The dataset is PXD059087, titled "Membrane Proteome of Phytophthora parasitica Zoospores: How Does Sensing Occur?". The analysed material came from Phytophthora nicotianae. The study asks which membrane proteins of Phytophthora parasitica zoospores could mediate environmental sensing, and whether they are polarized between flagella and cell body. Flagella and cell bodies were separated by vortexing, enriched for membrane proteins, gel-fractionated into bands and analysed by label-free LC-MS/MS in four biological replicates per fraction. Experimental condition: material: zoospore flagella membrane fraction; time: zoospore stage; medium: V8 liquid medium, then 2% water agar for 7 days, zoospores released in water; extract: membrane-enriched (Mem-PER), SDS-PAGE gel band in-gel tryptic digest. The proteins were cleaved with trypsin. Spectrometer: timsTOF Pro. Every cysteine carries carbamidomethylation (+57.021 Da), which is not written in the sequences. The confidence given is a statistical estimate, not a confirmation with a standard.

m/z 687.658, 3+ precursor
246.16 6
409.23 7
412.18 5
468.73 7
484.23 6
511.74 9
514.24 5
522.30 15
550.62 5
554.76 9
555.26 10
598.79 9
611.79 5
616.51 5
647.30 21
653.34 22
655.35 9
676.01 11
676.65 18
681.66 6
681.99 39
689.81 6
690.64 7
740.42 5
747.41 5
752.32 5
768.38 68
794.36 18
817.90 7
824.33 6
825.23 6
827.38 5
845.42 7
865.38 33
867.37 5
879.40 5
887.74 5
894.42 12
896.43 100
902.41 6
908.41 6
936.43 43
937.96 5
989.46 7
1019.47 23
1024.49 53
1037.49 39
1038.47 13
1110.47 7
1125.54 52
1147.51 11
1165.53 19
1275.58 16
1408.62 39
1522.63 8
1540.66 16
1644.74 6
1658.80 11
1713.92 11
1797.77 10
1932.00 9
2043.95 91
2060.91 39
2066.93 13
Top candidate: IMRDDYAATQQDMLYAR (very strong)
Modifications: none
Intensity explained: 63%
Cleavages seen: 9 of 16
Precursor neutral mass: 2059.952 Da
Order taken from the database: I1-Y6, L14-Y15, A16-R17
Labelled peaks: y2 at 246.16, y4 at 522.30, y9-NH3++ at 554.76, y9-NH3++ iso1 at 555.26, y10++ at 598.79, b11++ at 647.30, y5 at 653.34, prec-H2O+++ at 681.66, prec-NH3+++ at 681.99, y6 at 768.38, b6 at 794.36, b7 at 865.38, y7-NH3 at 879.40, y7 at 896.43, b15++ at 908.41, b8 at 936.43, b9-H2O at 1019.47, y8 at 1024.49, b9 at 1037.49, y9 at 1125.54, b10-H2O at 1147.51, b10 at 1165.53, b11-H2O at 1275.58, b12 at 1408.62, b13-NH3 at 1522.63, b15-H2O at 1797.77